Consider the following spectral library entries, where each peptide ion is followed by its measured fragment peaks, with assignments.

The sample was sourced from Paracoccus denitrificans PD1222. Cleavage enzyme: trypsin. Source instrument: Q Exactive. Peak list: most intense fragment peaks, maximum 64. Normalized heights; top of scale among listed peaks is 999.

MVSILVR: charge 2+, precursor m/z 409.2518
57.071 12
61.012 23
70.066 68
72.082 324 immonium V
74.061 17
84.082 15
86.097 240 immonium L/I
88.040 24
104.053 537 immonium M
110.072 23
112.088 17 immonium R-NH3
120.081 66
127.087 20
129.103 45
136.076 45
155.118 84
158.100 356
159.076 25
173.129 53 int. SI-CO
175.119 229 y1
186.095 16
187.108 229 int. VS
201.124 42 int. SI
203.121 999 a2
213.160 18 int. LV
215.103 17
227.135 17
231.116 147 b2
237.134 24
251.150 14
257.160 24 y2-NH3
310.142 21
314.208 59 int. SIL
356.193 19
370.245 52 y3-NH3
384.205 73
387.269 87 y3
438.701 14
474.282 20
500.356 61 y4
587.389 774 y5
589.307 78
602.327 14
686.460 116 y6
720.350 24
808.040 15
Estimated confidence: 99%

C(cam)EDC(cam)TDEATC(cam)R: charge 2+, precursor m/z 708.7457
112.051 77
116.017 36
133.043 682 a1
133.061 59
144.012 50
153.066 43
171.077 201
175.119 183 y1
181.061 44
199.054 214
199.072 301
227.049 158
244.074 69
262.086 999 a2
272.070 66 b2-H2O
273.054 212
276.065 43 int. DC(cam)
290.050 65
290.081 728 b2
335.150 205 y2
387.098 169 b3-H2O
388.081 80
405.108 671 b3
422.130 114
436.198 402 y3
474.130 66
507.235 449 y4
618.267 128 y5-H2O
636.278 409 y5
751.304 576 y6
852.353 641 y7
903.351 56
1012.378 503 y8
1109.395 73 y9-H2O
1127.410 996 y9
1129.406 159
1256.448 51 y10
1305.321 56
Estimated confidence: 99%

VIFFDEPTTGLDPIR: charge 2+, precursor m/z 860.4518
120.081 604 immonium F
130.065 18
136.076 62
159.092 28
171.113 20 int. GL
175.120 142 y1
185.165 610 a2
211.143 21 int. PI
213.160 703 b2
218.150 21
227.120 20
233.165 25 int. IF-CO
245.077 117 int. DE
261.160 26 int. IF
263.103 71 int. FD
267.149 302 int. FF-CO
295.144 139 int. FF
315.206 68
344.143 21
360.229 250 b3
368.230 22 y3-NH3
385.256 789 y3
392.146 57 int. FDE
410.171 276 int. FFD
479.303 19
485.270 55 y9++
500.284 70 y4
539.213 67 int. FFDE
585.289 31 int. PTTGLD
613.370 20 y5
638.283 25
670.390 135 y6
771.439 99 y7
774.418 28
824.434 20
872.485 89 y8
951.529 26 y9-H2O
969.537 999 y9
1080.571 27 y10-H2O
1087.571 29
1098.578 200 y10
1213.610 386 y11
1215.630 25
1331.748 26
1360.673 298 y12
1507.750 199 y13
Estimated confidence: 99%

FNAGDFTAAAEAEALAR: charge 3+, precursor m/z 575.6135
120.081 149 immonium F
129.066 11
129.103 32
129.113 13 immonium R
136.076 30
143.082 71
147.113 29
158.092 88 y1-NH3
173.092 35
175.119 306 y1
183.076 14
186.088 52
187.072 93
191.085 52
201.087 38
201.124 12
202.119 32
213.088 11
217.099 12
217.136 38
219.080 31
229.118 24
233.164 11
244.092 14 int. AGD
244.141 12
245.125 181
246.155 33 y2
262.122 38 b2
262.151 999
272.124 13 int. AAE
274.103 32
287.134 35
297.119 25
315.129 84
356.157 41
359.241 34 y3
363.174 11
368.159 11
374.166 27
384.152 24
402.161 44
403.677 26
413.177 47
430.278 82 y4
431.189 79
448.215 24
471.291 31
534.252 34
540.256 26
541.238 172
542.223 27
546.262 15
558.265 193
559.247 402
559.323 59 y5
630.358 101 y6
661.329 31
759.399 60 y7
774.416 24
830.442 56 y8
851.462 29
901.477 33 y9
950.524 11
972.511 11 y10
Estimated confidence: 99%

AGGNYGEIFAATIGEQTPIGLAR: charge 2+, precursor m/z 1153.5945
175.119 141 y1
212.104 125 int. QT-H2O
226.119 25
229.094 42 int. GGN
230.114 35 int. QT
246.156 127 y2
300.130 99 b4
325.188 31
350.134 68 int. YGE
357.152 26
359.240 39 y3
392.155 27 int. GGNY
416.263 173 y4
418.172 142
435.202 35 a5
446.167 96 b5-NH3
463.193 172 b5
475.194 28
503.192 140 b6-NH3
529.346 29 y5
561.192 39
604.238 34
614.221 87
626.304 28
626.399 432 y6
631.250 68 b7-H2O
632.232 363 b7-NH3
649.259 159 b7
674.287 26
675.272 35
717.321 83
727.319 37
727.445 173 y7
734.349 36 a8
744.332 40 b8-H2O
745.315 270 b8-NH3
762.343 96 b8
779.309 26
855.506 129 y8
891.404 33 b9-H2O
892.382 140 b9-NH3
909.412 78 b9
963.430 90 b10-NH3
980.440 93 b10
984.548 113 y9
1034.466 26 b11-NH3
1041.569 999 y10
1051.494 25 b11
1069.534 28
1135.545 34
1247.612 62 b13-H2O
1255.702 550 y12
1326.737 611 y13
1379.759 38 y14-H2O
1397.776 594 y14
1527.837 40
1544.845 768 y15
1639.801 32
1657.928 277 y16
1786.951 68
1788.960 26
1843.977 212 y18
1846.002 82
1963.970 38
Estimated confidence: 99%